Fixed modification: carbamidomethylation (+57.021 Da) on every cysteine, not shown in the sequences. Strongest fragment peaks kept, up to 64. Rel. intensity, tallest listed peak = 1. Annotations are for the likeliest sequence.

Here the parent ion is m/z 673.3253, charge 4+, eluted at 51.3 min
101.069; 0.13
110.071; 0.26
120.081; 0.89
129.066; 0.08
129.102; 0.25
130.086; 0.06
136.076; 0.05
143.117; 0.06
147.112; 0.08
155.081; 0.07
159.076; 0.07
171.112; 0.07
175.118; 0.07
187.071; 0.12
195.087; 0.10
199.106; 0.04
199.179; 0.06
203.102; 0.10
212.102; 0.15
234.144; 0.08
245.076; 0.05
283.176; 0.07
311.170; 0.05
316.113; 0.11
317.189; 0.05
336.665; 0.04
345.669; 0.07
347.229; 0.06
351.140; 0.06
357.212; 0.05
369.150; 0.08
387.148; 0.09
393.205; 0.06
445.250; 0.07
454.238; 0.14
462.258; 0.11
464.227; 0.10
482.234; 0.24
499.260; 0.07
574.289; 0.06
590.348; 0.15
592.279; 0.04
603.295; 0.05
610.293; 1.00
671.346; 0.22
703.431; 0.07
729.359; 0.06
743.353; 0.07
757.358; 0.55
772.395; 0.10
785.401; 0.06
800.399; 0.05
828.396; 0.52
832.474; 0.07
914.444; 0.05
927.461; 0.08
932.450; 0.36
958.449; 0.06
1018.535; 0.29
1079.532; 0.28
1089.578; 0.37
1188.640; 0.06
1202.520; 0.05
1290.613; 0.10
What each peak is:
- 175.118: y1 +R
- 317.189: y3 +AA
- 445.250: y4 +Q
- 574.289: y5 +E
- 671.346: y6 +P
- 772.395: y7 +T
- 958.449: y9 +GE
- 1202.520: y11 +DE
- 729.359: y14++ +GVV
- 195.087: b2 +HG
- 603.295: b6
- 345.669: b7++ +S
- 932.450: b9 +IE
- 1079.532: b10 +F
- 1290.613: b13 +PGG
- 336.665: b7-H2O++
- 785.401: b8-H2O
- 393.205: b8-H2O++
- 914.444: b9-H2O
- 212.102: internal-PGG
- 311.170: internal-PGGV
- 316.113: internal-EGE
- 101.069: Q immonium
- 110.071: H immonium
- 120.081: F immonium
First choice: HGSAHLSIEFPGGVVDEGETPEQAAR - 99%
Elemental formula: C115H176N34O41 | Intensity explained: 38% | Bonds covered: 15 of 25 | Source protein: GDP-mannose pyrophosphatase (HMPREF9195_01442, A0AA87NRD6) | Protein positions: 80-105 | Order not shown by the fragments: H1-G2, S3-L6, I8-E9, P11-G12, D16-E17, G18-E19
Probably co-isolated: HGSSIQFAVAGEEIKDLSK [z=3] - y1 147.112, y2 234.144, y3 347.229, b4 369.150, b5 482.234, y5 590.348, b6 610.293, y6 703.431, b7 757.358, b8 828.396, y7 832.474, b9 927.461, y9 1018.535, y10 1089.578, y11 1188.640

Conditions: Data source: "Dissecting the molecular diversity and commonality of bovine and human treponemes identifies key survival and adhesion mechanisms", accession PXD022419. Conditions of this sample: material: cell pellet. Digest: trypsin. Measured on Q Exactive.